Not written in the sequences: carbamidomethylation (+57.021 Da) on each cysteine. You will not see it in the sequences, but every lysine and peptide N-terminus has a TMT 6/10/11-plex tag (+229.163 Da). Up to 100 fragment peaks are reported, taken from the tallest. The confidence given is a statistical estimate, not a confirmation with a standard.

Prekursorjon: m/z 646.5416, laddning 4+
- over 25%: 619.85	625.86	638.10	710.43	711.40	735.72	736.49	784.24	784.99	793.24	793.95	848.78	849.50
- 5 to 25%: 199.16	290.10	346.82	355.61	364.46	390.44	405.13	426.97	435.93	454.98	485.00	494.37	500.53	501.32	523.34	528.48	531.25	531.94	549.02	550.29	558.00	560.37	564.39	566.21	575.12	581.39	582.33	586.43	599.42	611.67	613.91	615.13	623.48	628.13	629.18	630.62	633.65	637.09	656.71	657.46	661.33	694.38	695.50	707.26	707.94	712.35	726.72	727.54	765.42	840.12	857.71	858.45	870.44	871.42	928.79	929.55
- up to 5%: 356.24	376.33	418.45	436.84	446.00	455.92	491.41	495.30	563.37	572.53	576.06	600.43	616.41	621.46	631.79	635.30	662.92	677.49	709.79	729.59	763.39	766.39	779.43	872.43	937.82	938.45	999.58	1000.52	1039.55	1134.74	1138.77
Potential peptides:
  TYSECEDGTYSPEISWHHR: near certain
Formula: C109[13C]4H160N29[15N]O38S
Theoretical neutral mass: 2582.1335 Da
Mass error: +1.5 ppm
Intensity explained: 23%
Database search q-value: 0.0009
From protein: Phosphatidylserine synthase 1 (PTDSS1, P48651)
Protein positions: 415-433
Matched peaks:
ion	m/z
b4+	710.43
y13++	793.24
y12++	735.72
b4+ M+1	711.40
y10++	656.71
y9++	575.12
y14++	857.71
y11++	707.26
b3+	581.39
b2+	494.37
b5+	870.44
b9++	637.09
b5+ M+1	871.42
b3+ M+1	582.33
b2+ M+1	495.30
b3-H2O+	563.37
y4+	635.30
b6+	999.58

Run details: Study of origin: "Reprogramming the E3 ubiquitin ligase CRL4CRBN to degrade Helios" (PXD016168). Sample from Homo sapiens. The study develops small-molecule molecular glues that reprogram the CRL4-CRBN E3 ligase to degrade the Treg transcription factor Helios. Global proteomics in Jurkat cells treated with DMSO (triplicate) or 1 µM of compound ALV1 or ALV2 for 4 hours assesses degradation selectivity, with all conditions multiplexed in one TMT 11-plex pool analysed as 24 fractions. Recorded for this sample: run type: fraction series; strain: Jurkat; material: cells; health: T-cell acute lymphoblastic leukemia cell line; time: 4 hours; tmt channels: vehicle (DMSO) x3, ALV1 1 µM, ALV2 1 µM; fraction: 22. Cleavage enzyme: trypsin. Recorded with CID fragmentation (instrument: Orbitrap Fusion Lumos). Fragment masses are of low resolution, good to about 0.5 m/z.